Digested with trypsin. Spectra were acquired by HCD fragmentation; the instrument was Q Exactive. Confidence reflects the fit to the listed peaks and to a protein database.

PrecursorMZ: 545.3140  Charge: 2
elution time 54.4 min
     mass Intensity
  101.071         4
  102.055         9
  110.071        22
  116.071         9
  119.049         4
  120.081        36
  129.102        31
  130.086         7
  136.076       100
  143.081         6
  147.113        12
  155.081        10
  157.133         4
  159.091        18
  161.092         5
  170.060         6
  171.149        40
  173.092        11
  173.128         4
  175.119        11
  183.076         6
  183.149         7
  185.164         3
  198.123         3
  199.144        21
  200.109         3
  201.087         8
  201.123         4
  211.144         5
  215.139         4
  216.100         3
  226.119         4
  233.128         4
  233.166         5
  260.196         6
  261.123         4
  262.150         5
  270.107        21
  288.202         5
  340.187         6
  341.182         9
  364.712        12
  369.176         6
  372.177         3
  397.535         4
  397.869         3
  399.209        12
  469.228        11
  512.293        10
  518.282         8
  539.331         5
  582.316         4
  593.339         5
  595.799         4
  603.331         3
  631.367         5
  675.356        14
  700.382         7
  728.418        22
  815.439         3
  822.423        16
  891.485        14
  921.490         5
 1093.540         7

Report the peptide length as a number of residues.
9 residues long.

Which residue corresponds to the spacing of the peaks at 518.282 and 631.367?
The difference is 113.085, which corresponds to leucine or isoleucine (L/I), residue mass 113.084.

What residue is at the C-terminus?
Lysine (K).

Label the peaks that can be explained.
{"Y immonium": 136.076, "a2": 171.149, "y1-H2O": 129.102, "y6": 728.418, "b2": 199.144, "y7": 891.485, "y6++": 364.712, "y1": 147.113, "int. PIEE": 469.228, "E immonium": 102.055, "y4": 518.282, "y1-NH3": 130.086, "int. PIE": 340.187, "y2": 260.196, "y5": 631.367, "int. PIEEL": 582.316, "int. IEE": 372.177}

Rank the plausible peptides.
* VVYPIEELK (99%)